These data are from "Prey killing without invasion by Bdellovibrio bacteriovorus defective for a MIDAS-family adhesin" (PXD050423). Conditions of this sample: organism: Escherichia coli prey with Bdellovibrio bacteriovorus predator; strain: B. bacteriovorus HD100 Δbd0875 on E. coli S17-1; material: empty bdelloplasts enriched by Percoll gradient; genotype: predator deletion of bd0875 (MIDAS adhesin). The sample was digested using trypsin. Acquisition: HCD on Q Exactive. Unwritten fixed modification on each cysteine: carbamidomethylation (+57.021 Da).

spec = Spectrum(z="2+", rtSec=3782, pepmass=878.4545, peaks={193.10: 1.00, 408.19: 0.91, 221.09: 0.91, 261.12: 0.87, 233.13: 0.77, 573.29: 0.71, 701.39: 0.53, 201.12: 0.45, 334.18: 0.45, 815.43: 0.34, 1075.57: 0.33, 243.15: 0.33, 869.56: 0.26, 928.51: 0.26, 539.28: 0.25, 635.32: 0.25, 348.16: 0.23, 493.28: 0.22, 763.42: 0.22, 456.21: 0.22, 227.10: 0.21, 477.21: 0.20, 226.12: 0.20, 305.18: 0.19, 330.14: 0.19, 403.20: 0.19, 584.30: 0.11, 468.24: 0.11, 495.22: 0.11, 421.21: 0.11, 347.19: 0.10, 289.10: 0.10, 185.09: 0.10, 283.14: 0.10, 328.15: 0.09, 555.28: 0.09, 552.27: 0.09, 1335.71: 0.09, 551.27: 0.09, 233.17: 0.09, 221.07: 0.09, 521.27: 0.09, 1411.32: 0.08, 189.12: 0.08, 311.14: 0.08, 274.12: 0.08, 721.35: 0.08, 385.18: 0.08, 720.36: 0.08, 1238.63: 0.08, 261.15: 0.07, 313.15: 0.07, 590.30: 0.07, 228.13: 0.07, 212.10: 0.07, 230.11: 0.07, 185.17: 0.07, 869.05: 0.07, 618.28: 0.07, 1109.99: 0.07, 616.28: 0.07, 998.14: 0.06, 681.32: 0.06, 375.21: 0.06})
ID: GYLSPYFINKPETGAV
Est. probability: 0.99
Molecular formula: C83H122N18O24 | Precursor error: +3.7 ppm | Intensity explained: 57% | Peptide ends: one end was not made by the enzyme
Explained peaks: [(189.12, "y2+"), (347.19, "y4+"), (573.29, "y6+"), (701.39, "y7+"), (815.43, "y8+"), (928.51, "y9+"), (1075.57, "y10+"), (1238.63, "y11+"), (1335.71, "y12+"), (221.09, "b2+"), (334.18, "b3+"), (421.21, "b4+"), (681.32, "b6+"), (228.13, "y3-H2O+"), (555.28, "y6-H2O+"), (403.20, "b4-H2O+"), (193.10, "a2+"), (212.10, "TGA-H2O internal"), (230.11, "TGA internal"), (328.15, "PET internal"), (330.14, "SPY-H2O internal"), (348.16, "SPY internal"), (375.21, "FIN internal"), (408.19, "PYF internal"), (456.21, "PETGA internal"), (495.22, "SPYF internal"), (521.27, "PYFI internal"), (635.32, "PYFIN internal"), (763.42, "PYFINK internal")]